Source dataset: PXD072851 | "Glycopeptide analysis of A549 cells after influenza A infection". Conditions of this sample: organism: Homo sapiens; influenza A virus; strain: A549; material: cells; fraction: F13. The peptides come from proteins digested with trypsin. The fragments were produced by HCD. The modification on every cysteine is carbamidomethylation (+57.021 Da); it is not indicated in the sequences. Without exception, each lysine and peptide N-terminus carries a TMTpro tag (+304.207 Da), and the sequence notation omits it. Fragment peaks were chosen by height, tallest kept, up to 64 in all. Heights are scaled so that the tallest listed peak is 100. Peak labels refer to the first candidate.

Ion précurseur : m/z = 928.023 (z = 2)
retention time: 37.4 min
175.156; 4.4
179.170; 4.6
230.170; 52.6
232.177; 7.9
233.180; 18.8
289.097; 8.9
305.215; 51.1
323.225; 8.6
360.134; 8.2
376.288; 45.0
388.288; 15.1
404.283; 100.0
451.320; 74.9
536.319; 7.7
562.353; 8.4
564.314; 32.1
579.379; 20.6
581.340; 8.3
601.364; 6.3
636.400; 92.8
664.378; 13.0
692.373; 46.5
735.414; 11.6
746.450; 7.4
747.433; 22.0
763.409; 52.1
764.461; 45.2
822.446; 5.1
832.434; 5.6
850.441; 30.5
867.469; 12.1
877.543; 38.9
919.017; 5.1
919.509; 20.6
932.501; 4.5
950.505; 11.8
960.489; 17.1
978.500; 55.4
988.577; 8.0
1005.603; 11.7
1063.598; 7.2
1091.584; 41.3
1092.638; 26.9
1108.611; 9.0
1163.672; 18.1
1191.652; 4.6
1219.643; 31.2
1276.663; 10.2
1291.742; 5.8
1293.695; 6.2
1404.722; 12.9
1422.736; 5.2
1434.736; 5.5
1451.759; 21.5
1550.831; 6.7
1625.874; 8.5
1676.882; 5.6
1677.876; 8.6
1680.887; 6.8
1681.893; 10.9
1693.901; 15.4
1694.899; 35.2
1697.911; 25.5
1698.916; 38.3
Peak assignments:
- b1, 404.28
- y3, 636.40
- y1, 451.32
- b6, 978.50
- b4, 763.41
- whole tag, 305.22
- b3, 692.37
- y4, 764.46
- a1, 376.29
- b7, 1091.58
- y5, 877.54
- b2, 564.31
- b8, 1219.64
- b5, 850.44
- y7, 1092.64
- y4-NH3, 747.43
- y10, 1451.76
- y2, 579.38
- precursor-NH3++, 919.51
- y8, 1163.67
- b6-H2O, 960.49
- a3, 664.38
- b10, 1404.72
- a6, 950.51
- y6, 1005.60
- a4, 735.41
- b9, 1276.66
- int(CQ), 289.10
- y2-NH3, 562.35
- int(CQA), 360.13
- y6-NH3, 988.58
- a2, 536.32
- y4-H2O, 746.45
- b5-H2O, 832.43
- y10-NH3, 1434.74
- precursor-H2O++, 919.02
- a5, 822.45
- a8, 1191.65
Peptide matches:
* VCQASQLQGQK (99%)
Modified residues: only the fixed ones
Theoretical neutral mass: 1854.0279 Da
Share of listed intensity explained: 75%
Species: Homo sapiens
Observed mass: 1854.031 Da